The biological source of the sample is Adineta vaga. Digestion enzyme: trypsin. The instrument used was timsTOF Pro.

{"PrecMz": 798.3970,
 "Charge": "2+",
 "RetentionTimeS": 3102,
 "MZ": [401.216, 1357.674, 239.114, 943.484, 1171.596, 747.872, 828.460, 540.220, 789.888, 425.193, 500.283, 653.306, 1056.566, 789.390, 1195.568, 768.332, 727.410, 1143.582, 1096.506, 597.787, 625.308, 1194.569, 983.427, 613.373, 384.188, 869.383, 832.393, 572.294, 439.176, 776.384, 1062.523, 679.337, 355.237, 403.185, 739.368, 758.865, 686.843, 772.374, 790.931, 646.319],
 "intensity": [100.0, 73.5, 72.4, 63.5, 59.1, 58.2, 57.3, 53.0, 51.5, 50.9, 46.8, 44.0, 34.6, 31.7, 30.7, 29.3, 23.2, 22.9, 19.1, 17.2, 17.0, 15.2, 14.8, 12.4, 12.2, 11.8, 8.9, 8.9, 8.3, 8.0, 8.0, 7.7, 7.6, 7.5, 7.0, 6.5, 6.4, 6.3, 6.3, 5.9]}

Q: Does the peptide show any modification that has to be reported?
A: No, there is none to report.

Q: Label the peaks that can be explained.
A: 401.22 y3 | 500.28 y4 | 613.37 y5 | 727.41 y6 | 828.46 y7 | 943.48 y8 | 1056.57 y9 | 1171.60 y10 | 1357.67 y11 | 679.34 y11^2 | 747.87 y12^2 | 239.11 b2 | 425.19 b3 | 540.22 b4 | 653.31 b5 | 768.33 b6 | 869.38 b7 | 983.43 b8 | 1096.51 b9 | 1195.57 b10 | 384.19 y3-NH3 | 625.31 a5 | 789.39 parent-H2O^2 | 789.89 parent-NH3^2 | 439.18 internal HWD

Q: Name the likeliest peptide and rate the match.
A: THWDIDTNLVPER (confidence 99%)

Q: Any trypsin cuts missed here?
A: Missed sites: 0.

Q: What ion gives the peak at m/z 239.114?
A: The identity of the m/z 239.114 peak is b2: the first 2 residues (TH), charge 1+.

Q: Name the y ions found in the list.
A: y3, y4, y5, y6, y7, y8, y9, y10, y11 and y12.

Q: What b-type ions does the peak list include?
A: b2, b3, b4, b5, b6, b7, b8, b9 and b10.